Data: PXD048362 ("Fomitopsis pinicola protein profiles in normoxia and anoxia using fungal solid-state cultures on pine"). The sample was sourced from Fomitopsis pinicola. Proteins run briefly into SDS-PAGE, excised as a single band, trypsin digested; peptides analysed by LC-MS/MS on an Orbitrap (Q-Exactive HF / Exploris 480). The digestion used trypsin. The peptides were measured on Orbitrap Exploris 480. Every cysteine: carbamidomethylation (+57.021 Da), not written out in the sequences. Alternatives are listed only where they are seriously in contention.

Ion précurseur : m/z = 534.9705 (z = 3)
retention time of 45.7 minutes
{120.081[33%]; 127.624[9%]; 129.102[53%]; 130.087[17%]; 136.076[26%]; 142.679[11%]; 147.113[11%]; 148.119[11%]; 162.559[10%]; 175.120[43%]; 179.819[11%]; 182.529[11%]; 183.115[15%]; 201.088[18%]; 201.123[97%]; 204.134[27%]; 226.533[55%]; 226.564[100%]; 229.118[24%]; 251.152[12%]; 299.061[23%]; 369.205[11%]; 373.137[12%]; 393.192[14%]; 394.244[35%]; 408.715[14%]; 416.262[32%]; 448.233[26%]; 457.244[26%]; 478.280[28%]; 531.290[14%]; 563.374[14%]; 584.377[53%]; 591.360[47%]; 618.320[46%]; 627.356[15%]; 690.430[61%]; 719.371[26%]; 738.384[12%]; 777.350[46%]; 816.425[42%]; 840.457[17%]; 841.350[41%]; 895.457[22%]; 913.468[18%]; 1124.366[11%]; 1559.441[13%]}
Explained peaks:
- y1, 175.120
- y4, 416.262
- y5, 531.290
- y6, 618.320
- y7, 719.371
- y8, 816.425
- y8^2+, 408.715
- y9, 913.468
- y9^2+, 457.244
- b5, 478.280
- b6, 591.360
- b7, 690.430
- b8^2+, 394.244
- y9-H2O, 895.457
- y9-H2O^2+, 448.233
- a2, 129.102
- int(LH), 251.152
Candidate peptides:
- VGALHIVPPTSDAAVR (confidence 99%)
Mods: none
Chemical formula: C71H119N21O21
Bonds covered: 9 of 15
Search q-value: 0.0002
Observed mass: 1601.890 Da
Residues whose order the peaks leave open: V1-H5, A13-V15